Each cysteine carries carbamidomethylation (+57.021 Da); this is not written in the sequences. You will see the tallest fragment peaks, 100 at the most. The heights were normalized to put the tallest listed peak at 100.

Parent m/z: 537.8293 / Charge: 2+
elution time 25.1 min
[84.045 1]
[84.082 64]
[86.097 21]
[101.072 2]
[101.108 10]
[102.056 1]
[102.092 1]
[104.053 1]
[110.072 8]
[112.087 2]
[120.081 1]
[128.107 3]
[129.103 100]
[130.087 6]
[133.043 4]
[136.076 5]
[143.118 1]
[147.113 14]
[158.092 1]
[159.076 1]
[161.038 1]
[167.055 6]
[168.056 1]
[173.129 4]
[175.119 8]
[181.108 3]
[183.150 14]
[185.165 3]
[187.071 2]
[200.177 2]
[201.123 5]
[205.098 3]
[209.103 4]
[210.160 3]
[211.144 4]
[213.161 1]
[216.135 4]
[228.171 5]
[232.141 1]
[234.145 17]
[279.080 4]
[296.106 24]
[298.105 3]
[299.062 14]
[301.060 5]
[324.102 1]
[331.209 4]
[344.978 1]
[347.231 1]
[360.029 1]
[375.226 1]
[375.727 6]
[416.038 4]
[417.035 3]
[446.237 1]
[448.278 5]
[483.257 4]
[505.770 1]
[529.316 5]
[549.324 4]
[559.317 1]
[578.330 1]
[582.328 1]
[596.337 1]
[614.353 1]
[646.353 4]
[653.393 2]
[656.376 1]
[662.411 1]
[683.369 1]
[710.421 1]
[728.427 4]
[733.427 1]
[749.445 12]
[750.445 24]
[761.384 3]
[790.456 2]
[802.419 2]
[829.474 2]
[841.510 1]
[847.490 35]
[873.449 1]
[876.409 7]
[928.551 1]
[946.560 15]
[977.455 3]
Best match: KVGGALTTLSK 0.99
PTMs: none
Molecular formula: C47H87N13O15
Calculated mass: 1073.6445 Da
Error: -0.4 ppm
Share of listed intensity explained: 58%
Bond coverage: 8 of 10
Protein match: Chromosome partitioning protein (Pden_3887, A1B8V9)
Location: 186-196
Precursor neutral mass: 1073.644 Da
Peak labels:
* 147.11 = y1
* 234.15 = y2
* 347.23 = y3
* 448.28 = y4
* 549.32 = y5
* 662.41 = y6
* 847.49 = y9
* 946.56 = y10
* 228.17 = b2
* 728.43 = b8
* 841.51 = b9
* 928.55 = b10
* 129.10 = y1-H2O
* 130.09 = y1-NH3
* 216.14 = y2-H2O
* 829.47 = y9-H2O
* 210.16 = b2-H2O
* 211.14 = b2-NH3
* 710.42 = b8-H2O
* 101.11 = a1
* 200.18 = a2
* 529.32 = prec-NH3++
* 84.08 = Imm-K-NH3
* 86.10 = Imm-L/I
Likely interfering peptide: VTDDSIDVGR [z=2] - y1 175.12, b2 201.12, y2 232.14, y3 331.21, y4 446.24, y5 559.32, y6 646.35, y7 761.38, y8 876.41, y9 977.46

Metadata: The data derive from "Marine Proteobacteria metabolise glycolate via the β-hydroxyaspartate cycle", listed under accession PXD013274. The sample analysed here came from Paracoccus denitrificans PD1222. Digestion of the proteins employed trypsin. Acquisition instrument: Q Exactive.